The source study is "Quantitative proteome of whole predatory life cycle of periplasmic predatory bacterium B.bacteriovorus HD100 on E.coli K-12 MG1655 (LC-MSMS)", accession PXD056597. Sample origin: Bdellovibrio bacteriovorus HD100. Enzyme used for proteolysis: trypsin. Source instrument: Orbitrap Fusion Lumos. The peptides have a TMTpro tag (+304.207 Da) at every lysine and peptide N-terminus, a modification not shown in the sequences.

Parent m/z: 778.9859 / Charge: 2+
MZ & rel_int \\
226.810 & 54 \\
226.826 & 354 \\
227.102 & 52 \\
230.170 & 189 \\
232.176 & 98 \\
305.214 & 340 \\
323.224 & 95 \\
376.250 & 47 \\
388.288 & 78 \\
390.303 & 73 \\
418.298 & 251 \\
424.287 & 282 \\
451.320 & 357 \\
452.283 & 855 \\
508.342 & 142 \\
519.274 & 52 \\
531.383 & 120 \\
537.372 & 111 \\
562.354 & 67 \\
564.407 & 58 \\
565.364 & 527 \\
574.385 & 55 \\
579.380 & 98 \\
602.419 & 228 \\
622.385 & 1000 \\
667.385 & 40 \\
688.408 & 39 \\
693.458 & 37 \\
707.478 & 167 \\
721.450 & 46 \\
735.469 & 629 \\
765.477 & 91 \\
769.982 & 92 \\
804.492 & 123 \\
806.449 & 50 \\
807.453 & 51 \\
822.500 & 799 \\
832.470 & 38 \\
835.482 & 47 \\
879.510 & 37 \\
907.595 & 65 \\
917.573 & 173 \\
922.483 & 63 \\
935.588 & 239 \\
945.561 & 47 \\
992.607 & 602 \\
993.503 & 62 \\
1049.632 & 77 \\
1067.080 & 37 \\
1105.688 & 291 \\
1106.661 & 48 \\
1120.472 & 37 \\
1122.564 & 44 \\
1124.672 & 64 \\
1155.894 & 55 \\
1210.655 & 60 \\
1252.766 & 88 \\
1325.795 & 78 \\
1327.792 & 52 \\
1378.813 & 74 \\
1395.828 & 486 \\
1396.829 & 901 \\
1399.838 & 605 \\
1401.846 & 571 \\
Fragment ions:
451.320,y1
508.342,y2
1105.688,y9
452.283,b1
565.364,b2
622.385,b3
735.469,b4
822.500,b5
935.588,b6
992.607,b7
1049.632,b8
1106.661,b9
804.492,b5-18
917.573,b6-18
424.287,a1
537.372,a2
707.478,a4
907.595,a6
769.982,precursor-18(2+)
305.214,cleaved tag
Shortlist:
#1 FIGLSLGGGK (confident)
Mods: only the fixed ones; Theoretical neutral mass: 1555.9583 Da; Mass error: -0.7 ppm; Share of listed intensity explained: 55%; Cleavages seen: 9 of 9; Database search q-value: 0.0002; Taxon: Bdellovibrio bacteriovorus; Measured neutral mass: 1555.957 Da; Residues the ladder does not order: none